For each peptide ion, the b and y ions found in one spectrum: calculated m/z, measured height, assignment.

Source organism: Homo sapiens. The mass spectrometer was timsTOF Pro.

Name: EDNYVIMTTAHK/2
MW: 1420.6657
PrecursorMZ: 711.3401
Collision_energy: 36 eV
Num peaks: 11
355.209 75 y(3)
359.120 78 b(3)
522.183 39 b(4)
557.304 46 y(5)
621.251 52 b(5)
688.345 100 y(6)
734.336 60 b(6)
801.429 49 y(7)
865.376 43 b(7)
900.497 69 y(8)
1177.603 50 y(10)

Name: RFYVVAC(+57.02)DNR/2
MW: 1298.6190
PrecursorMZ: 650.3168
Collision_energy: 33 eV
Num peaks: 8
289.162 78 y(2)
566.309 55 b(4)
635.257 99 y(5)
665.377 72 b(5)
736.414 35 b(6)
996.457 100 y(8)
1011.472 60 b(8)
1143.525 49 y(9)

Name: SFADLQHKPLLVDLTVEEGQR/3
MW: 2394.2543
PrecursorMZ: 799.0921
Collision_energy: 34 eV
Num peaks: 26
360.199 57 y(3)
489.242 32 y(4)
569.306 77 b(10)^2+
618.284 26 y(5)
625.848 59 b(11)^2+
662.314 22 b(6)
675.382 55 b(12)^2+
686.378 100 y(12)^2+
717.353 48 y(6)
732.896 51 b(13)^2+
734.904 38 y(13)^2+
789.438 62 b(14)^2+
798.951 86 y(14)^2+
799.373 87 b(7)
818.400 29 y(7)
927.468 23 b(8)
931.484 34 y(8)
931.510 25 y(16)^2+
954.017 36 b(17)^2+
1024.521 39 b(9)
1045.566 55 y(18)^2+
1046.511 88 y(9)
1111.079 39 b(20)^2+
1145.580 36 y(10)
1349.758 39 b(12)
1468.801 27 y(13)

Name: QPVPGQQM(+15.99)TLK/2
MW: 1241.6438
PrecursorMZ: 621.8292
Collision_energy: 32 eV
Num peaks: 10
325.187 58 b(3)
361.245 54 y(3)
479.261 100 b(5)
607.320 88 b(6)
636.339 62 y(5)
764.397 82 y(6)
821.419 32 y(7)
882.414 52 b(8)
918.471 73 y(8)
1017.540 62 y(9)

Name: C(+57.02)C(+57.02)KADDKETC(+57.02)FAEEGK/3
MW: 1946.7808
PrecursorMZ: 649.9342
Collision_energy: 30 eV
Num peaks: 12
333.177 52 y(3)
439.678 100 b(7)^2+
449.164 57 b(3)
462.219 74 y(4)
533.257 83 y(5)
599.774 86 y(10)^2+
657.288 69 y(11)^2+
680.325 48 y(6)
814.367 65 y(14)^2+
840.356 70 y(7)
894.382 80 y(15)^2+
941.403 87 y(8)

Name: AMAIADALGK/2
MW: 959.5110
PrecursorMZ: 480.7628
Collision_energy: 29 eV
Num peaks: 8
274.122 38 b(3)
317.218 28 y(3)
388.255 26 y(4)
503.282 100 y(5)
574.320 32 y(6)
687.404 44 y(7)
758.441 95 y(8)
889.481 35 y(9)

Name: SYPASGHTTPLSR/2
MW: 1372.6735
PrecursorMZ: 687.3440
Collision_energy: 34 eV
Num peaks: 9
472.288 96 y(4)
573.336 70 y(5)
674.383 51 y(6)
811.442 74 y(7)
868.464 95 y(8)
902.400 62 b(9)
955.496 77 y(9)
1026.533 49 y(10)
1123.585 100 y(11)

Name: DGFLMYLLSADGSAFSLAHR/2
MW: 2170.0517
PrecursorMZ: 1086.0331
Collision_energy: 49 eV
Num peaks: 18
320.124 34 b(3)
383.215 36 y(3)
433.208 78 b(4)
564.249 44 b(5)
583.331 64 y(5)
727.312 32 b(6)
730.399 31 y(6)
801.437 27 y(7)
840.396 100 b(7)
888.469 37 y(8)
945.490 24 y(9)
953.480 30 b(8)
1060.517 45 y(10)
1131.554 14 y(11)
1218.586 31 y(12)
1226.576 40 b(11)
1331.670 23 y(13)
1444.754 15 y(14)

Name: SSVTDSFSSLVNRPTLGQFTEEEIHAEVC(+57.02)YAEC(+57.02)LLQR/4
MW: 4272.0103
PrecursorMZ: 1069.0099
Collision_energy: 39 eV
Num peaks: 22
303.178 100 y(2)
375.187 45 b(4)
490.214 62 b(5)
529.346 57 y(4)
577.246 50 b(6)
656.313 53 y(10)^2+
689.376 63 y(5)
690.841 88 b(13)^2+
724.315 33 b(7)
811.347 45 b(8)
846.434 80 b(16)^2+
889.456 38 y(7)
898.379 35 b(9)
938.974 55 b(18)^2+
1010.467 73 y(16)^2+
1011.463 27 b(10)
1012.508 43 b(19)^2+
1052.519 60 y(8)
1110.531 63 b(11)
1125.512 47 y(18)^2+
1256.596 62 b(23)^2+
1311.618 47 y(10)